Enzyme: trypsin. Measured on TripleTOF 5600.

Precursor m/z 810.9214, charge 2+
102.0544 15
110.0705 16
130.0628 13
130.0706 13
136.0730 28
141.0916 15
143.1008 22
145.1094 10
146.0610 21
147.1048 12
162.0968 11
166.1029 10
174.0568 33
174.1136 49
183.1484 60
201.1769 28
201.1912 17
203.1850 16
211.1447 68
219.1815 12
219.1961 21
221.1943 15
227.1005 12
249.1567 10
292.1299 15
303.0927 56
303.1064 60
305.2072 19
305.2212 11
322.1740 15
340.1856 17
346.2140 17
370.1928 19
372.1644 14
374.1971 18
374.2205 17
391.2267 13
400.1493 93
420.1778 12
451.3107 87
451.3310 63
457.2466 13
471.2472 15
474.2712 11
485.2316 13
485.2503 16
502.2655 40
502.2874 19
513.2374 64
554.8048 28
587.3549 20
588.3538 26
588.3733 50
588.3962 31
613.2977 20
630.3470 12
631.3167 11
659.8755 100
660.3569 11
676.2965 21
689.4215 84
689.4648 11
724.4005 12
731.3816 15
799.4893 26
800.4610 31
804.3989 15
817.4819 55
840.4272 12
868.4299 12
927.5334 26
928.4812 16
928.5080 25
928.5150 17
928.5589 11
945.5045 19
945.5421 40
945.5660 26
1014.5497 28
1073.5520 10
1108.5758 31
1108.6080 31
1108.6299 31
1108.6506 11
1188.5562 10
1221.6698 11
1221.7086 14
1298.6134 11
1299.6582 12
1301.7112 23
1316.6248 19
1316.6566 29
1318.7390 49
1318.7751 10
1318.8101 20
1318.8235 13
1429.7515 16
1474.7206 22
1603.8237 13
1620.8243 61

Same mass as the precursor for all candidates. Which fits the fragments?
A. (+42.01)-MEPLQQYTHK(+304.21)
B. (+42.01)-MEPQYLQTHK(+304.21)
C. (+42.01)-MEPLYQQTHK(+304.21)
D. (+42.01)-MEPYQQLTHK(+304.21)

(C)
Matched fragment ions of the b and y series: 13 for A, 11 for B, 16 for C and 10 for D.

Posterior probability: 0.99
Peaks accounted for:
- 659.8755: y(8)++
- 400.1493: b(3)
- 451.3107: y(1)
- 689.4215: y(3)
- 211.1447: int. PL
- 513.2374: b(4)
- 1620.8243: parent
- 183.1484: int. PL-CO
- 303.1064: b(2)
- 817.4819: y(4)
- 588.3733: y(2)
- 1318.7390: y(8)
- 945.5421: y(5)
- 502.2655: int. PLYQ
- 174.0568: b(1)
- 1108.6080: y(6)
- 800.4610: y(4)-NH3
- 136.0730: immonium Y
- 554.8048: y(6)++
- 927.5334: y(5)-H2O
- 1301.7112: y(8)-NH3
- 146.0610: a(1)
- 676.2965: b(5)
- 928.5150: y(5)-NH3
- 340.1856: int. EPL
- 1429.7515: y(9)-H2O
- 110.0705: immonium H
- 322.1740: int. EPL-H2O
- 292.1299: int. YQ
- 102.0544: immonium E
- 372.1644: a(3)
- 1221.7086: y(7)
- 227.1005: int. EP
- 724.4005: y(9)++